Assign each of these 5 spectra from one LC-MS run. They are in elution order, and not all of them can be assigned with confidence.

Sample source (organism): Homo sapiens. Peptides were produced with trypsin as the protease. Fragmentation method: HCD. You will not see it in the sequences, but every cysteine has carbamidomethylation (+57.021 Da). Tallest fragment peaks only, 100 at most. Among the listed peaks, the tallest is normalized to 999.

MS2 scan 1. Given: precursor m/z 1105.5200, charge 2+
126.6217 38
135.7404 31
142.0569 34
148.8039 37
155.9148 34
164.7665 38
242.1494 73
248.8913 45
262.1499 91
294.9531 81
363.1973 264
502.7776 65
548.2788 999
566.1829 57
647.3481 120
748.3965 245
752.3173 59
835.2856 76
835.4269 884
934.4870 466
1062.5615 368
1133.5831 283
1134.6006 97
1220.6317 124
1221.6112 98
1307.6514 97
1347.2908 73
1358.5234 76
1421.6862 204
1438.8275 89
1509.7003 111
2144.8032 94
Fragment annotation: 548.2788 [y5+], 835.4269 [y8+], 934.4870 [y9+], 1062.5615 [y10+], 1133.5831 [y11+], 363.1973 [y3+], 748.3965 [y7+], 1421.6862 [y14+], 1220.6317 [y12+], 647.3481 [y6+], 1307.6514 [y13+], 262.1499 [y2+], 242.1494 [b3+]
Ranking:
#1 GALETDNSNSSAQVSTVGQTSR via the M+1 peak, favoured
#2 GALETDN(+0.98)SNSSAQVSTVGQTSR, outside chance

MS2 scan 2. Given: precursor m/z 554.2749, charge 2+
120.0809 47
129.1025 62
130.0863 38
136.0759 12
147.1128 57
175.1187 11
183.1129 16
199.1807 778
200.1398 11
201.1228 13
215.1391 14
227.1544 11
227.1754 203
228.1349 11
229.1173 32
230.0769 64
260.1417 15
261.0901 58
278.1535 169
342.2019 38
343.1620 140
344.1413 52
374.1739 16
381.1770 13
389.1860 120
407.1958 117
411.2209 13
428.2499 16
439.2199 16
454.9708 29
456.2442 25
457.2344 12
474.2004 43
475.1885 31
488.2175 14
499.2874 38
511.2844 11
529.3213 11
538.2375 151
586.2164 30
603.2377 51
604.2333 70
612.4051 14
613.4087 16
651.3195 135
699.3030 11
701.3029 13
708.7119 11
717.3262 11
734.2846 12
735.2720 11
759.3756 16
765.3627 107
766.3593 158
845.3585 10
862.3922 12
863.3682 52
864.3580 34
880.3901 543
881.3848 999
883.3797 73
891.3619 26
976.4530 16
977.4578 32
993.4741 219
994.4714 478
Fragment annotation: 881.3848 [y7+], 199.1807 [a2+], 994.4714 [y8+], 227.1754 [b2+], 278.1535 [y2+], 538.2375 [y4+], 651.3195 [y5+], 389.1860 [y3-H2O+], 407.1958 [y3+], 129.1025 [y1-H2O+], 261.0901 [int ME], 147.1128 [y1+], 863.3682 [y7-H2O+], 342.2019 [b3+], 130.0863 [y1-NH3+], 864.3580 [y7-NH3+], 229.1173 [int LD], 475.1885 [int DN(+0.98)LM], 976.4530 [y8-H2O+], 439.2199 [b4-H2O+], 374.1739 [int LME], 260.1417 [y2-H2O+], 201.1228 [int LD-CO], 457.2344 [b4+]
Ranking:
#1 ILDN(+0.98)LMEMK, probable
#2 ILDNLMEMK via the M+1 peak, outside chance
Formula: C47H82N10O16S2

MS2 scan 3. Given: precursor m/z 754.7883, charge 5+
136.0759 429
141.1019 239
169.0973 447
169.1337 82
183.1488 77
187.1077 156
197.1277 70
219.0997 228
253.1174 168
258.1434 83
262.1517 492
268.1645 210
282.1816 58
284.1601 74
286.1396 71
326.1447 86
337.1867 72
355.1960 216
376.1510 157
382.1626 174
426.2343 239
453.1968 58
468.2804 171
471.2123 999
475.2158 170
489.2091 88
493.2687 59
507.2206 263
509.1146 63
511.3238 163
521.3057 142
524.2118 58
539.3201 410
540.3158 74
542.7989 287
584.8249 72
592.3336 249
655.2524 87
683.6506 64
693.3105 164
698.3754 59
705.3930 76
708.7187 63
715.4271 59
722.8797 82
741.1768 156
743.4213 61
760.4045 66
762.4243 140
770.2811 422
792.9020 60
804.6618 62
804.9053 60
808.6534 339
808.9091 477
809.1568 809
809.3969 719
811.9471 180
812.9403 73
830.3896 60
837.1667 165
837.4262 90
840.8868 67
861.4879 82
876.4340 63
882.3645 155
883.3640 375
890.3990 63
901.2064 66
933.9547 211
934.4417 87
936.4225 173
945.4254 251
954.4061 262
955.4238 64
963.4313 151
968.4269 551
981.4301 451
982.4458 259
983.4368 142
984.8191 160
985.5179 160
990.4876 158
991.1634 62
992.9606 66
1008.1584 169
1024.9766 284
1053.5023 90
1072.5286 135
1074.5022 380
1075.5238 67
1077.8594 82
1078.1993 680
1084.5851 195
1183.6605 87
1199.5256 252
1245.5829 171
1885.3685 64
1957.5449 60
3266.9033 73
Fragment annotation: 968.4269 [y18++], 262.1517 [y2+], 169.0973 [b2+], 770.2811 [y6+], 539.3201 [b6+], 1074.5022 [y20++], 883.3640 [y7+], 1024.9766 [y19++], 954.4061 [y8+], 141.1019 [a2+], 426.2343 [b5+], 355.1960 [b4+], 268.1645 [b3+], 811.9471 [b18++], 468.2804 [int PVSAL], 511.3238 [a6+], 521.3057 [b6-H2O+], 762.4243 [b17++], 655.2524 [y5+], 258.1434 [int VSA], 1077.8594 [y32+++], 861.4879 [b19++], 284.1601 [int PVS], 584.8249 [b12++], 337.1867 [b4-H2O+], 286.1396 [int DVA], 683.6506 [y19+++], 890.3990 [y8-CH4SO+], 830.3896 [y25+++], 524.2118 [y4+], 282.1816 [int ALP]
Ranking:
#1 APVSALPLAPNHLGGGAVVLGAESHASKDVAIDMM(+15.99)DSR, probable
#2 APVSALPLAPNHLGGGAVVLGAESHASKDVAIDM(+15.99)MDSR, outside chance
Formula: C161H265N47O53S2

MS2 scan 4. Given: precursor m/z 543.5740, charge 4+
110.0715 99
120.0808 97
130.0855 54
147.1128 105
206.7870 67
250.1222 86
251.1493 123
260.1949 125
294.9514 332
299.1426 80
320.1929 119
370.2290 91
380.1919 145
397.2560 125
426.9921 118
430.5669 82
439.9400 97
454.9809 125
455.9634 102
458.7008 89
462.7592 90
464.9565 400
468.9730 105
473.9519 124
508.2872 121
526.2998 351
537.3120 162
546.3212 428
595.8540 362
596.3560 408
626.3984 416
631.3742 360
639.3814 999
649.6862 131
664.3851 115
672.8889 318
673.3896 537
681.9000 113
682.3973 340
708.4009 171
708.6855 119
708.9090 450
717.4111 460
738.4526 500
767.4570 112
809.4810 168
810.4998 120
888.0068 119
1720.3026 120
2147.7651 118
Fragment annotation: 639.3814 [y5+], 673.3896 [b12-NH3++], 738.4526 [y6+], 717.4111 [b13++], 708.9090 [b13-NH3++], 546.3212 [b9++], 626.3984 [b5+], 596.3560 [b10++ M+1], 595.8540 [b10++], 631.3742 [b11++], 526.2998 [y4+], 672.8889 [b12-H2O++], 708.4009 [b13-H2O++], 809.4810 [y7+], 537.3120 [b9-H2O++], 380.1919 [int LEH], 260.1949 [y2+], 397.2560 [y3+], 251.1493 [int LH], 508.2872 [y4-H2O+], 320.1929 [y5++], 888.0068 [b16++], 681.9000 [b12++], 147.1128 [y1+], 110.0715 [imm H], 130.0855 [y1-NH3+]
Ranking:
#1 KRLIDLHTNVATAVLEHIK, secure
Formula: C97H167N29O27

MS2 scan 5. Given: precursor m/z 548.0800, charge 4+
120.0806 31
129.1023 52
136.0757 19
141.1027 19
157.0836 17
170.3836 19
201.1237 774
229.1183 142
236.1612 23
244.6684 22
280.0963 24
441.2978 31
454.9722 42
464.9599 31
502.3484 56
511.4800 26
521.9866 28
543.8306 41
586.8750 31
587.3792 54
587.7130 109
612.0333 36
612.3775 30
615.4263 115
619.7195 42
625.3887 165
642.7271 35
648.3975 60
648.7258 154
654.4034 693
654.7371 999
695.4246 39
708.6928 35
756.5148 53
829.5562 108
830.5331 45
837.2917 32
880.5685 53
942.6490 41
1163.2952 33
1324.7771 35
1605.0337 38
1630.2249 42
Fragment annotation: 654.7371 [y17+++ M+1], 201.1237 [a2+], 654.4034 [y17+++], 625.3887 [y16+++], 229.1183 [b2+], 615.4263 [y5+], 587.7130 [y15+++ M+1], 829.5562 [y7+], 502.3484 [y4+], 587.3792 [y15+++], 756.5148 [y13++], 880.5685 [y15++], 129.1023 [y1-H2O+], 543.8306 [precursor-NH3++++], 942.6490 [y8+], 120.0806 [imm F]
Ranking:
#1 DLSNTFAKLEKLTILAKRK, probable
Formula: C99H173N27O28